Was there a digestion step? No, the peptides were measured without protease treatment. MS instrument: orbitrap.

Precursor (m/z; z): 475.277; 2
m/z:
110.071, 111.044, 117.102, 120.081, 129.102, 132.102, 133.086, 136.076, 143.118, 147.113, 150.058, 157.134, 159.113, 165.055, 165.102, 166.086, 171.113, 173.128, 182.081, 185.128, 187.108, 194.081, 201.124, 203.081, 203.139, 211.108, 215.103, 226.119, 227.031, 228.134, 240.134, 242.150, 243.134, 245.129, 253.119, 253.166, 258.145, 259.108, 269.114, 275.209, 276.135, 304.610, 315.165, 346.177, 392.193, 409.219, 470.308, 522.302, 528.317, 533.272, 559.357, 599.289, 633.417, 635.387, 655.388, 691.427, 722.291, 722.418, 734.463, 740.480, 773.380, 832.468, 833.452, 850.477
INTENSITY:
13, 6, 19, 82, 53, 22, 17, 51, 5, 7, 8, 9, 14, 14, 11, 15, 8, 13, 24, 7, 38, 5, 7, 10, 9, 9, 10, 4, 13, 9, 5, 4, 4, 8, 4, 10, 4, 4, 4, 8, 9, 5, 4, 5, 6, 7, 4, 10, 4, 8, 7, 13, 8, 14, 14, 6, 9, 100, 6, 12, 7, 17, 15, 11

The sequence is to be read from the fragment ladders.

The neutral mass calculated from the precursor m/z 475.277 and charge 2+ is 948.539 Da.

y series, read from the C-terminus, starting from water plus a proton (19.018):
y1 182.081: +163.063 = Y
y2 253.119: +71.038 = A
y3 409.219: +156.100 = R
y4 522.302: +113.083 = L/I
y5 635.387: +113.085 = L/I
y6 722.418: +87.031 = S
y7 850.477: +128.059 = Q
The gap from the last y ion to the whole peptide (MH+) is 99.07, which corresponds to V

b ladder, starting at 1.007 for a proton, read from the N-terminus:
b2 228.134: +227.127 = possibly A + R, or L/I + N, or Q + V (order not shown)
b3 315.165: +87.031 = S

VQSLIRAY, calculated mass 948.539 Da, is the peptide that was matched. The steps do not tell L from I, so the letters chosen there are not shown by the ladders.

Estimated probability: 0.99
Fragment annotation: 136.076 Imm-Y, 182.081 y1, 211.108 b2-NH3, 228.134 b2, 253.119 y2, 315.165 b3, 392.193 y3-NH3, 409.219 y3, 470.308 int. SLIR, 522.302 y4, 635.387 y5, 722.418 y6, 832.468 y7-H2O, 833.452 y7-NH3, 850.477 y7